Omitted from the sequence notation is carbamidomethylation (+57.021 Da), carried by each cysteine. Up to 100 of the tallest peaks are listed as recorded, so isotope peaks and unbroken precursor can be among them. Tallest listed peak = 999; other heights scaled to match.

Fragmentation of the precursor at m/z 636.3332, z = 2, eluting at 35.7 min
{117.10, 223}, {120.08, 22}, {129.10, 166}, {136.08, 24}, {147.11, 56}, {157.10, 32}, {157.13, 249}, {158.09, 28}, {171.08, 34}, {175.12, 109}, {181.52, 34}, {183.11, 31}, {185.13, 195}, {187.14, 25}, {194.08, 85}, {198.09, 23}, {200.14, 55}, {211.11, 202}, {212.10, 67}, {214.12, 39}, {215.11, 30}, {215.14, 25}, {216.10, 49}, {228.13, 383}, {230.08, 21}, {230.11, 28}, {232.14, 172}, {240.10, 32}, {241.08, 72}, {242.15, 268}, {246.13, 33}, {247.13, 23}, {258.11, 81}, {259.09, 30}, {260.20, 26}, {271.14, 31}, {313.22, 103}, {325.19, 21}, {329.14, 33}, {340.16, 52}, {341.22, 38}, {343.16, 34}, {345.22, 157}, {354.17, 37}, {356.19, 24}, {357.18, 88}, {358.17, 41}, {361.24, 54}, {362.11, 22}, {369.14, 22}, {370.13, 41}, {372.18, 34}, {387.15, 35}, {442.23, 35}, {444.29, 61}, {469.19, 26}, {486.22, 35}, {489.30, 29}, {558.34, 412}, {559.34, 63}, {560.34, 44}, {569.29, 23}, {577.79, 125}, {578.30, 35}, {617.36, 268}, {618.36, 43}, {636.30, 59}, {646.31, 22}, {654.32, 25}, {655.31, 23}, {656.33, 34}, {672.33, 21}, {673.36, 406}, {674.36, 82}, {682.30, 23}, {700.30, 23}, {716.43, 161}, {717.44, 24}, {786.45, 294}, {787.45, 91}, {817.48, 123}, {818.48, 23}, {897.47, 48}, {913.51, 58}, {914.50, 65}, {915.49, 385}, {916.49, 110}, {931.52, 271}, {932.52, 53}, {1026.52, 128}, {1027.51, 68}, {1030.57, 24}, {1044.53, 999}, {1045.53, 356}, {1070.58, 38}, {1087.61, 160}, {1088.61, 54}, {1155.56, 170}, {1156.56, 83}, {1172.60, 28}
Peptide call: VQEEIDNVIGR
ID confidence: firm, 99%
Not ruled out: none
Precursor mass error: +0.1 ppm
Explained intensity: 59%
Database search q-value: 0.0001
Measured neutral mass: 1270.652 Da
Residues whose order the peaks leave open: none
Labelled peaks: 158.09 y1-NH3 | 175.12 y1 | 200.14 a2 | 211.11 b2-NH3 | 214.12 internal-NV | 215.11 y2-NH3 | 228.13 b2 | 230.08 internal-DN | 230.11 internal-QE-CO | 232.14 y2 | 240.10 internal-QE-H2O | 241.08 internal-EE-H2O | 258.11 internal-QE | 259.09 internal-EE | 329.14 internal-DNV | 343.16 internal-IDN | 345.22 y3 | 357.18 b3 | 369.14 internal-QEE-H2O | 387.15 internal-QEE | 442.23 internal-IDNV | 444.29 y4 | 469.19 b4-NH3 | 486.22 b4 | 558.34 y5 | 559.34 y5 M+1 | 577.79 y10-H2O++ | 578.30 y10-H2O++ M+1 | 656.33 y6-NH3 | 673.36 y6 | 674.36 y6 M+1 | 786.45 y7 | 787.45 y7 M+1 | 915.49 y8 | 916.49 y8 M+1 | 1026.52 y9-H2O | 1044.53 y9 | 1045.53 y9 M+1 | 1155.56 y10-NH3 | 1156.56 y10-NH3 M+1 | 1172.60 y10
Likely interfering peptide: ALGVNTVGAQTLK, 2+, precursor 636.37. Ions: 147.11 y1 | 185.13 b2 | 242.15 b3 | 260.20 y2 | 341.22 b4 | 361.24 y3 | 489.30 y4 | 560.34 y5 | 617.36 y6 | 716.43 y7 | 817.48 y8 | 931.52 y9 | 1087.61 y11

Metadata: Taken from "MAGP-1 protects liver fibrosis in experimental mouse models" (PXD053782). The sample analysed here came from Mus musculus. Digestion enzyme: trypsin. Note that the data were acquired on LTQ Orbitrap Elite with HCD fragmentation.